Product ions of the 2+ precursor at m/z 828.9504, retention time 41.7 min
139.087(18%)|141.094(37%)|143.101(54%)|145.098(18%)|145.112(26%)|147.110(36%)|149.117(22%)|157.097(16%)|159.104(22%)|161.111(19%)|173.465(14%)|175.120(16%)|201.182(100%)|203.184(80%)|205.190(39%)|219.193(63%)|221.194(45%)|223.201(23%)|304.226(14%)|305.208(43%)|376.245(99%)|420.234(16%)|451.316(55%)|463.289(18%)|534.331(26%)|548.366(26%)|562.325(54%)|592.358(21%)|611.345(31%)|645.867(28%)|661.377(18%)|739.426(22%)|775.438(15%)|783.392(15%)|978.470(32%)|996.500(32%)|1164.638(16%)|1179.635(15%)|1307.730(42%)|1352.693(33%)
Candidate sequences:
1. [+304.2054]-AWVGGVGDC[+57.0215]K[+304.2054] (99%)
Molecular formula: C59[13C]14H117N19[15N]2O20S
Theoretical neutral mass: 1655.8915 Da
Precursor mass error: -3.2 ppm
Precursor neutral mass: 1655.886 Da
Stretches of unproven order: G7-D8
Ion assignments:
whole tag	305.208
b1	376.245
y1	451.316
a2	534.331
b2	562.325
y2	611.345
b5	775.438
y4	783.392
y7	996.500

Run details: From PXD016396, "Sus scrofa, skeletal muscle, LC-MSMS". Sample: Sus scrofa domesticus. Experimental condition: run type: fraction series; strain: Duroc x Landrace x Large White crossbred; material: longissimus dorsi skeletal muscle; multiplexed diets: control (1.31% lysine), lysine deficiency (0.83% lysine), lysine rescue, pooled reference; fraction: 14. Digestion was done with trypsin. Tandem mass spectra were obtained on Orbitrap Fusion by means of HCD fragmentation.